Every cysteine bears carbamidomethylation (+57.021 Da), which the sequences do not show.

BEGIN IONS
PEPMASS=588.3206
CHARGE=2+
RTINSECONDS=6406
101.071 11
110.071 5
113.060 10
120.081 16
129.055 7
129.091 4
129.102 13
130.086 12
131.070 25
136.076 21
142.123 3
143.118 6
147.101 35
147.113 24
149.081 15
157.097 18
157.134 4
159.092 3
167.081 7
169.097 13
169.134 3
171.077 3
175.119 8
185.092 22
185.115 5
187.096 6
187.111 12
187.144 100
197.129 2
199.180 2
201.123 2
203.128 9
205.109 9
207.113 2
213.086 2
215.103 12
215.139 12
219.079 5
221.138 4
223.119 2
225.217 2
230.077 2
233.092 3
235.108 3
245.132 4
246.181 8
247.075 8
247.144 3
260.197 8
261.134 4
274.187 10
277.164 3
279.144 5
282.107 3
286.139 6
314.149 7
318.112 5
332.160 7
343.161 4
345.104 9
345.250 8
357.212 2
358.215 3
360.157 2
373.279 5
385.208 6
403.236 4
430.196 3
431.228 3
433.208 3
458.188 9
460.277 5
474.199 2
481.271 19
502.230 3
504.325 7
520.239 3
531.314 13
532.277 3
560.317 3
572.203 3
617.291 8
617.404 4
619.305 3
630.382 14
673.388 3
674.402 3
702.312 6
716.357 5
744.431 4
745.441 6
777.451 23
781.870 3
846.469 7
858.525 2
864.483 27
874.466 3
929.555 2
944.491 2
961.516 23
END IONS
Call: VDPSFVADVVK 99%
Modifications: none
Chemical formula: C54H86N12O17
Theoretical neutral mass: 1174.6234 Da
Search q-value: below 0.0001
Source protein: Arsenate reductase (ACR2.2, A8IUB5)
Protein positions: 16-26
Precursor neutral mass: 1174.627 Da
Order taken from the database: V1-D2
Peak assignments: {"immonium F": 120.081, "y1-H2O+": 129.102, "y1-NH3+": 130.086, "y1+": 147.113, "a2+": 187.111, "b2+": 215.103, "y2+": 246.181, "internal-VAD": 286.139, "internal-PSF-H2O": 314.149, "internal-PSF": 332.160, "y3+": 345.250, "internal-VADV": 385.208, "internal-PSFV": 431.228, "internal-FVAD": 433.208, "y4+": 460.277, "y9++": 481.271, "y5+": 531.314, "internal-PSFVAD": 617.291, "y6+": 630.382, "b7+": 716.357, "y7+": 777.451, "y8-H2O+": 846.469, "y8+": 864.483}

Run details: Sample origin: Chlamydomonas reinhardtii. Experimental condition: strain: 21gr (CC-1690, mt+); genotype: wild type; material: cilia. Digestion protease: trypsin. Fragment spectra were generated by HCD and measured on Q Exactive HF.